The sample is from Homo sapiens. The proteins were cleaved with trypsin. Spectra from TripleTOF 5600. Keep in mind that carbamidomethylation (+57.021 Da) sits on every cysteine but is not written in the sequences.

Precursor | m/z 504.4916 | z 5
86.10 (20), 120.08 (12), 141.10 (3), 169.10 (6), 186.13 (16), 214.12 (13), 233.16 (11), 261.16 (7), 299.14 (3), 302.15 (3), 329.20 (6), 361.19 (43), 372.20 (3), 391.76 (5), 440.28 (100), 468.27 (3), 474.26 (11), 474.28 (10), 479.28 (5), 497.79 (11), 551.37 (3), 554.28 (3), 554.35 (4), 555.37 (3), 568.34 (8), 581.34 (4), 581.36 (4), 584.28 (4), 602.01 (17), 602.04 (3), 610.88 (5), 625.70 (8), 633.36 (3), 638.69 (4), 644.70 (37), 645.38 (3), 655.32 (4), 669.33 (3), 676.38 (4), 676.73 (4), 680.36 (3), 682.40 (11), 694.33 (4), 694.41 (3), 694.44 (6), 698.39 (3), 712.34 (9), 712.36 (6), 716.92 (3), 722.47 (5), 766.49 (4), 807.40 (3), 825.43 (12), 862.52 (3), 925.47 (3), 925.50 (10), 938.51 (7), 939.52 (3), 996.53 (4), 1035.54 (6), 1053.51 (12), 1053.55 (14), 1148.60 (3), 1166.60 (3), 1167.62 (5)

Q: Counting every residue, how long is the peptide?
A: Peptide length = 23 residues.

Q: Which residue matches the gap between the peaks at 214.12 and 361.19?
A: The step is 147.07; phenylalanine (F) has residue mass 147.07 and matches it.

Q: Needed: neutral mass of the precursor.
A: 2517.422 Da [(m/z − 1.00728) × 5].

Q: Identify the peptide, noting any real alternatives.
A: {"NVFIIGATNRPDIIDPAILRPGR": "near certain, 99%"}

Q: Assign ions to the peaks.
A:
imm L/I: 86.10
imm F: 120.08
a_2: 186.13
b_2: 214.12
internal FI-CO: 233.16
internal FI: 261.16
y_3: 329.20
b_3: 361.19
internal TNR: 372.20
y_7^2: 391.76
y_8^2: 440.28
y_4-NH3: 468.27
b_4: 474.26
y_9^2: 497.79
internal PAILR: 551.37
y_10^2: 554.35
y_15^3: 568.34
y_5-NH3: 581.36
y_16^3: 602.01
y_11^2: 610.88
y_17^3: 625.70
y_18^3: 644.70
y_19^3: 682.40
y_6-NH3: 694.44
b_7-NH3: 698.39
y_13^2: 716.92
y_8-NH3: 862.52

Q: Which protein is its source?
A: Transitional endoplasmic reticulum ATPase (VCP, P55072), residues 616 to 638.

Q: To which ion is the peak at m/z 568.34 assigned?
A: m/z 568.34: y_15^3, the last 15 residues (NRPDIIDPAILRPGR), charge 3+.

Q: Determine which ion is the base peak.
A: The ion at m/z 440.28 is y_8^2, corresponding to the last 8 residues (PAILRPGR), charge 2+.